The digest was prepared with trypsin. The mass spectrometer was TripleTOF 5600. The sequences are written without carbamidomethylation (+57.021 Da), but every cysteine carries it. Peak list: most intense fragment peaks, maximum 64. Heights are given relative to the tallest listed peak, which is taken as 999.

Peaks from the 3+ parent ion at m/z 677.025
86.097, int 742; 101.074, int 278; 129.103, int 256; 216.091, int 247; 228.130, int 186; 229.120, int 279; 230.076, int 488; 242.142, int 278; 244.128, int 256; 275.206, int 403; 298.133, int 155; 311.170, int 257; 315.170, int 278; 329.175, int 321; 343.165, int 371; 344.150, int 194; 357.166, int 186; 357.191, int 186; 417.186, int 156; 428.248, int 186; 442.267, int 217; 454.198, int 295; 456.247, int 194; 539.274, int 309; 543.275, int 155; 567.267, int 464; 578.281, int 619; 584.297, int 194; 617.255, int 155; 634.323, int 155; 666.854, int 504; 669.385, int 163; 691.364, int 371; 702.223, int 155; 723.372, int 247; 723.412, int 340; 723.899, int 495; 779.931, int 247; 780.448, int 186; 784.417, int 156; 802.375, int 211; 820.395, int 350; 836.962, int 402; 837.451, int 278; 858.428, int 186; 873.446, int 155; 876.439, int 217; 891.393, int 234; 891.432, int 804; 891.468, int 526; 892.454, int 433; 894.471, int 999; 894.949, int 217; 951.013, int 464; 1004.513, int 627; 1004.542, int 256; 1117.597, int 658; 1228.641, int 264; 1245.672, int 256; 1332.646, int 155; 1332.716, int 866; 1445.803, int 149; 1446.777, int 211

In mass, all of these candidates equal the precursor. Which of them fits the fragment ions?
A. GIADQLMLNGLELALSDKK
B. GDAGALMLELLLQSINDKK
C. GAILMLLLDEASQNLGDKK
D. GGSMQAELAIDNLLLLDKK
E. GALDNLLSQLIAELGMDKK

E: GALDNLLSQLIAELGMDKK.

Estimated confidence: 0.99
Fragment ions: y2 +KK at 275.206, y6 at 691.364, y8 +AE at 891.468, y9 +I at 1004.542, y11 +QL at 1245.672, y12 +S at 1332.716, y12 2+ at 666.854, y13 +L at 1445.803, y13 2+ at 723.412, y14 2+ +L at 779.931, y15 2+ +N at 836.962, y16 2+ +D at 894.471, y17 2+ +L at 951.013, b6 at 584.297, b8 +LS at 784.417, y8-H2O at 873.446, y11-NH3 at 1228.641, b5-NH3 at 454.198, b6-NH3 at 567.267, internal-NLLS at 428.248, immonium L/I at 86.097